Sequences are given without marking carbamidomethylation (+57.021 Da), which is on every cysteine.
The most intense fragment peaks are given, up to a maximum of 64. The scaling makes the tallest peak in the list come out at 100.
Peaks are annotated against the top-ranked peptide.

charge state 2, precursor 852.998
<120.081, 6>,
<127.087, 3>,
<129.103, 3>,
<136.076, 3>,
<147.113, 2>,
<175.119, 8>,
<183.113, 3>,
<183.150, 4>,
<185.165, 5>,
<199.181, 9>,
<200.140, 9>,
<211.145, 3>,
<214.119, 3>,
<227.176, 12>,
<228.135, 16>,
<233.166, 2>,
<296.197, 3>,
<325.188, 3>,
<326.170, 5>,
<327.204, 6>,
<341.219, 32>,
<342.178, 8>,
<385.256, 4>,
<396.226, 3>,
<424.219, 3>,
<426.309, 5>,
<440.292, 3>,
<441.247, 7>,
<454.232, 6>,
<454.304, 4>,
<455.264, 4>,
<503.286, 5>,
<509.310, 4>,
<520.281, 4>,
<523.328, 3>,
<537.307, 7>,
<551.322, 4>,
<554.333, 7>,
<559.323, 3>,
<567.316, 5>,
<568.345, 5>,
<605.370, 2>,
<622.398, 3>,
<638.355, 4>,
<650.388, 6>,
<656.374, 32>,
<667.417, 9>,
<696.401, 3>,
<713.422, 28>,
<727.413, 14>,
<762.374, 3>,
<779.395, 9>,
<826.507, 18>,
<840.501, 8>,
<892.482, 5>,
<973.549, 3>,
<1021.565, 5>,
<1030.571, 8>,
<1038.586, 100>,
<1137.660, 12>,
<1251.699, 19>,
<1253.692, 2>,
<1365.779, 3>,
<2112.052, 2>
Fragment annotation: {"y1 +K": 147.113, "y4 +NEI": 503.286, "y6 +PL": 713.422, "y7 +L": 826.507, "y9 +PD": 1038.586, "y10 +V": 1137.660, "y11 +N": 1251.699, "b2 +IL": 227.176, "b3 +N": 341.219, "b4 +I": 454.304, "b5 +N": 568.345, "b6 +V": 667.417, "y1-H2O": 129.103, "y6-NH3": 696.401, "y9-NH3": 1021.565, "b5-NH3": 551.322, "b6-NH3": 650.388, "a2": 199.181, "a4": 426.309, "internal LP-CO": 183.150, "internal LN-CO": 200.140, "internal LP": 211.145, "internal NV": 214.119, "internal LN": 228.135, "internal PLN": 325.188, "internal PDL": 326.170, "internal INV": 327.204, "internal NIN": 342.178, "internal NINV": 441.247, "internal PLNE": 454.232, "internal LNIN": 455.264, "internal PLNEI": 567.316}
Possible identities:
1) ILNINVPDLPLNEIK: 99%
Elemental formula: C78H133N19O23
Theoretical neutral mass: 1703.9822 Da
Matched intensity: 67%
Neutral mass: 1703.981 Da
Stretches of unproven order: P7-D8, P10-L11, N12-I14

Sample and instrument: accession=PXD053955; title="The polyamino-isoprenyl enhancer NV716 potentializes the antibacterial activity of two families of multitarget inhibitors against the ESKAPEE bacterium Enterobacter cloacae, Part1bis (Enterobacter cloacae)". In terms of species, the sample is from Enterobacter cloacae. The sample: strain: ATCC 23355; material: cell lysate; extract: streptavidin enrichment of click-labelled proteins. Digestion of the proteins employed trypsin. What were the spectra measured on? Q Exactive Plus. Note that fragments of known charge are reported as if singly charged.